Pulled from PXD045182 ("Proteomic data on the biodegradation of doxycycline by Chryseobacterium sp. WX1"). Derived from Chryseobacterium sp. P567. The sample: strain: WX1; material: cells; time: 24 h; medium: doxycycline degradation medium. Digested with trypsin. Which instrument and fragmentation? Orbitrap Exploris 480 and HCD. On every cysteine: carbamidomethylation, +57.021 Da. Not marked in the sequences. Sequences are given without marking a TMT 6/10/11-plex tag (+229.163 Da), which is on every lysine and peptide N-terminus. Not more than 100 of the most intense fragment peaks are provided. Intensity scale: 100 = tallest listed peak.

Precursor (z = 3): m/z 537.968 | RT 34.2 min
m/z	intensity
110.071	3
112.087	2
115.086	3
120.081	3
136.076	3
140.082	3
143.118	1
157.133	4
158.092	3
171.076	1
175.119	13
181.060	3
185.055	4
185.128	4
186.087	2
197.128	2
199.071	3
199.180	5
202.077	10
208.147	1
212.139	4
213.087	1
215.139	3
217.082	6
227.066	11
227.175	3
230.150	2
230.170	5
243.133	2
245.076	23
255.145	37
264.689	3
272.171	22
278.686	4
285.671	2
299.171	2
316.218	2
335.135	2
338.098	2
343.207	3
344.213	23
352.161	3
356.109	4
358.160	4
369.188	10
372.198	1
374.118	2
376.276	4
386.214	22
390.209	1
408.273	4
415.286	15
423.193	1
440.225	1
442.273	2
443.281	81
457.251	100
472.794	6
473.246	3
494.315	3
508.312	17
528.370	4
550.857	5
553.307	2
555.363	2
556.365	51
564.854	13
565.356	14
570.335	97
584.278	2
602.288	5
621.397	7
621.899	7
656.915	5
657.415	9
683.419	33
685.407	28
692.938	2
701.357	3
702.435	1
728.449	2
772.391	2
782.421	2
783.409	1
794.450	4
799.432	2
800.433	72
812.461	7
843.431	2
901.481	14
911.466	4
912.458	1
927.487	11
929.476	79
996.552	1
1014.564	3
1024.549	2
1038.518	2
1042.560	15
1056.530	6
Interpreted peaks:
175.119 → y_1
272.171 → y_2
386.214 → y_3
457.251 → y_4
570.335 → y_5
285.671 → y_5++
683.419 → y_6
812.461 → y_7
927.487 → y_8
1056.530 → y_9
344.213 → b_1
443.281 → b_2
556.365 → b_3
685.407 → b_4
800.433 → b_5
929.476 → b_6
1042.560 → b_7
158.092 → y_1-NH3
255.145 → y_2-NH3
369.188 → y_3-NH3
440.225 → y_4-NH3
553.307 → y_5-NH3
794.450 → y_7-H2O
1038.518 → y_9-H2O
782.421 → b_5-H2O
783.409 → b_5-NH3
911.466 → b_6-H2O
912.458 → b_6-NH3
1024.549 → b_7-H2O
316.218 → a_1
415.286 → a_2
528.370 → a_3
657.415 → a_4
901.481 → a_6
1014.564 → a_7
157.133 → int LA-CO
185.128 → int LA
186.087 → int AN
199.180 → int LL-CO
215.139 → int IE-CO
217.082 → int ED-CO
227.066 → int ED-H2O
227.175 → int LL
243.133 → int IE
245.076 → int ED
299.171 → int LAN
356.109 → int EDE-H2O
358.160 → int IED
374.118 → int EDE
112.087 → immonium R-NH3
230.170 → intact tag
Match: NVIEDELLANPR
Reliability: 0.99
Other contenders: nothing close
Calculated mass: 1610.8831 Da
Bond coverage: 11 of 11
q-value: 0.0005
Order not fixed by the main ion series: none